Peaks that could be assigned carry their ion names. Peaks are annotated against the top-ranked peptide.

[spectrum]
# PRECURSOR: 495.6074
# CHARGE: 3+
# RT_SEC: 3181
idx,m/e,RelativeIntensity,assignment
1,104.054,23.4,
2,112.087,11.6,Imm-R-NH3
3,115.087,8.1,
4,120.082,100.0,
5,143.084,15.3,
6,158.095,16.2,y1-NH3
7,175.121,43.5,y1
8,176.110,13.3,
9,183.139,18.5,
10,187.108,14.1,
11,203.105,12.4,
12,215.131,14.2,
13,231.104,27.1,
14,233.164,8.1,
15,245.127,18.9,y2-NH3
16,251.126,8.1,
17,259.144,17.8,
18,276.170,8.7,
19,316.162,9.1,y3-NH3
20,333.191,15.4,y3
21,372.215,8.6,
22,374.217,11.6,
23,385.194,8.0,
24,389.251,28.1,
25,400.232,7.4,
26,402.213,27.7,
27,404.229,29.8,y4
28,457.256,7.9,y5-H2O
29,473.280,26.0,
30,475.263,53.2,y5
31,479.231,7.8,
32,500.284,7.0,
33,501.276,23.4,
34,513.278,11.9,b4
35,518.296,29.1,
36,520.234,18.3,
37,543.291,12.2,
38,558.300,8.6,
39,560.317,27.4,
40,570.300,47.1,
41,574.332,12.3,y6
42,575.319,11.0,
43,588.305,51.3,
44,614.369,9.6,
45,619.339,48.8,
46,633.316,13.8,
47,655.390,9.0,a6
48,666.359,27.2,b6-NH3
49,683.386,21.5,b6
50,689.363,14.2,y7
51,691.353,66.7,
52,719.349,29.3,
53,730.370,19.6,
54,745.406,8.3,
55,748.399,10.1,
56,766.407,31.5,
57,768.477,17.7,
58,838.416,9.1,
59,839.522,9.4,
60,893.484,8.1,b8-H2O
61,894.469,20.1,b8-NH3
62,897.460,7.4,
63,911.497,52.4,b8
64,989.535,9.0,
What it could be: {"QLRDLGLDVAAASR": 0.99}
Molecular formula: C62H109N21O21; Error: -6.9 ppm; Share of listed intensity explained: 29%; Backbone bonds with an ion: 8 of 13

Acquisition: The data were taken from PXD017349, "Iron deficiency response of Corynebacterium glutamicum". The sample comes from Corynebacterium glutamicum ATCC 13032. Sample details: strain: ATCC 13032; genotype: wild type; material: cells; medium: glucose minimal medium; time: late exponential phase; treatment: regular iron; dose: 36 µM iron. Protease for the digest: trypsin. Instrument: TripleTOF 6600.